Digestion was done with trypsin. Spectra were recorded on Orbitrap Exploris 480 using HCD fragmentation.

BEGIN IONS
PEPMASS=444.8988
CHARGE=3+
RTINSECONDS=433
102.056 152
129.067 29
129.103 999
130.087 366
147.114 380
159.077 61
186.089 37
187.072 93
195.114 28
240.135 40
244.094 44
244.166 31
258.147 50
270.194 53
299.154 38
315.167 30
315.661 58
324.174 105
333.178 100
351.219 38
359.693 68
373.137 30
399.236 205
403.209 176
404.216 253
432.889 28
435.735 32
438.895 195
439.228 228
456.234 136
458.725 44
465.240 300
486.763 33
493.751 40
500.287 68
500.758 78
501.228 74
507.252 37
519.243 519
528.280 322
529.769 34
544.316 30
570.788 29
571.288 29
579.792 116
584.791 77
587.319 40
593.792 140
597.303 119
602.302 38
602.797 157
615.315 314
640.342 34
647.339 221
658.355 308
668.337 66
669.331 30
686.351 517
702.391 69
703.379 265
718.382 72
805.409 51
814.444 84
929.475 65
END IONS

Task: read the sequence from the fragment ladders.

The precursor ion (m/z 444.8988, charge 3+) has a neutral mass of 1331.675 Da.

y series, C-terminal end first, starting from the mass of water plus a proton (19.018):
y1 147.114: +128.096 = K
y(n) 333.178: +186.064 = a gap that fits W, or A + D, or E + G (order open)
y(n) 404.216: +71.038 = A
y(n) 519.243: +115.027 = D
y(n) 647.339: +128.096 = K
y(n) 718.382: +71.043 = A
y(n) 805.409: +87.027 = S
MH+ minus the last y ion: 527.27 = a stretch that the mass alone does not identify

b-ion ladder, read starting at the N-terminus, from a single proton (1.007):
b2 270.194: +269.187 = a gap that fits L/I + R (order open)
b3 399.236: +129.042 = E
b4 528.280: +129.044 = E
b5 615.315: +87.035 = S
b6 686.351: +71.036 = A
b7 814.444: +128.093 = K
b8 929.475: +115.031 = D

Reading, N- to C-terminus: [269.187 Da]EESAKDA[186.064 Da]K (unresolved stretches are given as masses).

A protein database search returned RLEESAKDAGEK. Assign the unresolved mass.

269.187: RL, 269.185 by calculation
186.064: GE, 186.064 by calculation
Its calculated mass is 1331.668 Da, and the precursor gives 1331.675.

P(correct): 99%
Fragment matches: {"102.056": "imm(E)", "129.067": "AG internal", "129.103": "y1-H2O", "130.087": "y1-NH3", "147.114": "y1", "159.077": "SA internal", "187.072": "DA internal", "244.094": "DAG internal", "258.147": "y2-H2O", "270.194": "b2", "299.154": "b5-H2O²⁺", "315.167": "y3-H2O", "315.661": "y6-NH3²⁺", "324.174": "y6²⁺", "333.178": "y3", "359.693": "y7²⁺", "373.137": "DAGE internal", "399.236": "b3", "403.209": "y8²⁺", "404.216": "y4", "438.895": "p-H2O³⁺", "439.228": "p-NH3³⁺", "456.234": "b8-H2O²⁺", "458.725": "y9-H2O²⁺", "465.240": "b8²⁺", "500.287": "a4", "500.758": "b9²⁺", "501.228": "y5-H2O", "519.243": "y5", "528.280": "b4", "579.792": "y11-H2O²⁺", "584.791": "b11-H2O²⁺", "587.319": "a5", "593.792": "b11²⁺", "597.303": "b5-H2O", "615.315": "b5", "647.339": "y6", "658.355": "a6", "668.337": "b6-H2O", "686.351": "b6", "718.382": "y7", "805.409": "y8", "814.444": "b7", "929.475": "b8"}